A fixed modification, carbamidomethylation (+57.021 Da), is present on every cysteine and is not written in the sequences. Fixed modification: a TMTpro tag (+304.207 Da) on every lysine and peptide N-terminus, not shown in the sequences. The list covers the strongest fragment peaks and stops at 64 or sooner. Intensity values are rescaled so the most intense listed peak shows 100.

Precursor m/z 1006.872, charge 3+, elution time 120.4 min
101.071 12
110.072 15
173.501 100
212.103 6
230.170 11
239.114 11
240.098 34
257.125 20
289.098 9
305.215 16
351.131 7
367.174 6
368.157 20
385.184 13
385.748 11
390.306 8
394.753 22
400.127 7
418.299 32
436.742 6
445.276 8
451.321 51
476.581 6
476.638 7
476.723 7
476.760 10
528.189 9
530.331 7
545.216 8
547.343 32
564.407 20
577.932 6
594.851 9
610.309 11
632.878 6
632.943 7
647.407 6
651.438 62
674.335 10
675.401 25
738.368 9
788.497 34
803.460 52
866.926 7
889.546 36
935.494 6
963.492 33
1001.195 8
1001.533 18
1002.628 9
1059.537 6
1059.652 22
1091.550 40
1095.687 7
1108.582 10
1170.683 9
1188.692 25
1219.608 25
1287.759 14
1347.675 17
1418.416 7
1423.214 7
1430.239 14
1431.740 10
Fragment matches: 451.321 y1 +K, 564.407 y2 +L, 651.438 y3 +S, 788.497 y4 +H, 394.753 y4++, 889.546 y5 +T, 445.276 y5++, 1002.628 y6 +L, 1059.652 y7 +G, 530.331 y7++, 1188.692 y8 +E, 594.851 y8++, 1287.759 y9 +V, 1108.582 y16++, 418.299 b1 +L, 547.343 b2 +E, 675.401 b3 +Q, 803.460 b4 +Q, 963.492 b5 +C, 1091.550 b6 +Q, 1219.608 b7 +Q, 1347.675 b8 +Q, 385.748 y4-H2O++, 1170.683 y8-H2O, 390.306 a1, 647.407 a3, 935.494 a5, 1001.195 parent-NH3+++, 239.114 int TH, 257.125 int QQ, 289.098 int QC, 385.184 int QQQ, 545.216 int QQCQ, 101.071 immonium Q, 110.072 immonium H, 305.215 intact tag, 1001.533 parent-NH3+++ 13C
Putative peptide: LEQQCQQQQQQVEGLTHSLK, confident, 99%
Modified residues: only the fixed ones; Elemental formula: C115[13C]14H214N34[15N]4O42S; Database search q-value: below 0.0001; Protein match: Nuclear mitotic apparatus protein 1 (Numa1, E9Q7G0); Position in protein: 1128-1147; Species: Mus musculus; Order not shown by the fragments: none

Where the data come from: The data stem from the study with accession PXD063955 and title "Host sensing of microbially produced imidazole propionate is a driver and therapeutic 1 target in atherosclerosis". In terms of species, the sample is from Mus musculus. Cleavage enzyme: trypsin. Instrument = Orbitrap Fusion; fragmentation = HCD.